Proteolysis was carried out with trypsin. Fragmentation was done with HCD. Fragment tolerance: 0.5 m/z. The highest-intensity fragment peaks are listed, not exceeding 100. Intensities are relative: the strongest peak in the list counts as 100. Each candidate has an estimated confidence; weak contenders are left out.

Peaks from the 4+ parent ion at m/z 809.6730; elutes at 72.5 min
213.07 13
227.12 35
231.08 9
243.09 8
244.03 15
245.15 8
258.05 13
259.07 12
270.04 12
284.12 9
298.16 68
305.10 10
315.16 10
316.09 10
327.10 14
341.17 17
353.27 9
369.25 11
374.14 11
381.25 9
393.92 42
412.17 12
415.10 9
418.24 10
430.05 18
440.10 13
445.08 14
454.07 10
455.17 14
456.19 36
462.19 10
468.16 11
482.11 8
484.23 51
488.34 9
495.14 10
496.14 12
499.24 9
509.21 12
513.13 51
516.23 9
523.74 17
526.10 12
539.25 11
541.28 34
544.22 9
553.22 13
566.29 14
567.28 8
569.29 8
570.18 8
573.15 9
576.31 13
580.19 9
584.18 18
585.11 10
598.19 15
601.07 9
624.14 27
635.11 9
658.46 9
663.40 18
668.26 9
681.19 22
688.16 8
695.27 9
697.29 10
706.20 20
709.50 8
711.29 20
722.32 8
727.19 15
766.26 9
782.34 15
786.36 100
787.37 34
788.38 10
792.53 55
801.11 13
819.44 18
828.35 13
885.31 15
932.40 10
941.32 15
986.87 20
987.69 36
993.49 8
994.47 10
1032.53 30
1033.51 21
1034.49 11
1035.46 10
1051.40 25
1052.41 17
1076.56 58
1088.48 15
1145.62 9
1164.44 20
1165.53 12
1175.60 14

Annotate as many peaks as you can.
y3 +TGK 305.10, y4 +L 418.24, y6 +SA 576.31, y8 +PL 786.36, y8^2 393.92, y9 +V 885.31, y10 +F 1032.53, y11 +I 1145.62, b2 +VM 231.08, b8 994.47, b9 +G 1051.40, b10 +L 1164.44, b2-H2O 213.07, y8 13C 787.37, y10 13C 1033.51, b9 13C 1052.41, b10 13C 1165.53

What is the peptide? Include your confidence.
VMQELTEYGLVPEAWGGETIFVPLSALTGK - very high, 99%